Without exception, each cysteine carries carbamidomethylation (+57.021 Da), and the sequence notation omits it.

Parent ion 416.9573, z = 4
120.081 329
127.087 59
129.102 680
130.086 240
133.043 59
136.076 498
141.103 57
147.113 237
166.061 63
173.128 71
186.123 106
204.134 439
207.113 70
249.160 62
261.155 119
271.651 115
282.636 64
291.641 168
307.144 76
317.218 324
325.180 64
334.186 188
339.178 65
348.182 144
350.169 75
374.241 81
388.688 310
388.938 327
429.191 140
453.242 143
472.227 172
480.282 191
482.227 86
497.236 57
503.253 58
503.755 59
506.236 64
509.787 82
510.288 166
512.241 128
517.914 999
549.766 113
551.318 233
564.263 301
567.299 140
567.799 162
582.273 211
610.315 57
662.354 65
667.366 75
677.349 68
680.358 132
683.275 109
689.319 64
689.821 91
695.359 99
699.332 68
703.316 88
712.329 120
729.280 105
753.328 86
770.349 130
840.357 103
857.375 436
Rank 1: IHRGSGSISCRFCK
Assignment confidence: 99%
Other contenders: none found
Modified residues: only the fixed ones | Chemical formula: C68H113N25O20S2 | Theoretical neutral mass: 1663.8035 Da | Mass error: -2.1 ppm | Intensity explained: 45% | Cleavages seen: 8 of 13 | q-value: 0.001 | From protein: Zinc finger protein Xfin-like (LOC113492953, A0A7E5VE32) | Location: 1368-1381 | Taxon: Trichoplusia ni | Precursor neutral mass: 1663.800 Da | Stretches of unproven order: R3-S7, R11-F12
Identified fragments:
mz,ion
147.11,y1
307.14,y2
610.32,y4
770.35,y5
857.38,y6
429.19,y6^2
472.23,y12^3
517.91,y13^3
388.69,y13^4
695.36,b7
348.18,b7^2
129.10,y1-18
130.09,y1-17
840.36,y6-17
677.35,b7-18
339.18,b7-18^2
667.37,a7
120.08,Imm-F
133.04,Imm-C(cam)
388.94,y13^4 13C

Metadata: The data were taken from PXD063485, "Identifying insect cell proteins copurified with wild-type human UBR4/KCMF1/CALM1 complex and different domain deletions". The sample was taken from Trichoplusia ni. The sample: strain: High Five cells; material: purified recombinant human UBR4/KCMF1/CALM1 complex with copurified insect proteins; extract: HisTrap affinity and size-exclusion purification. The proteins were cleaved with trypsin. The instrument in this experiment was Orbitrap Exploris 480; ions were fragmented by HCD.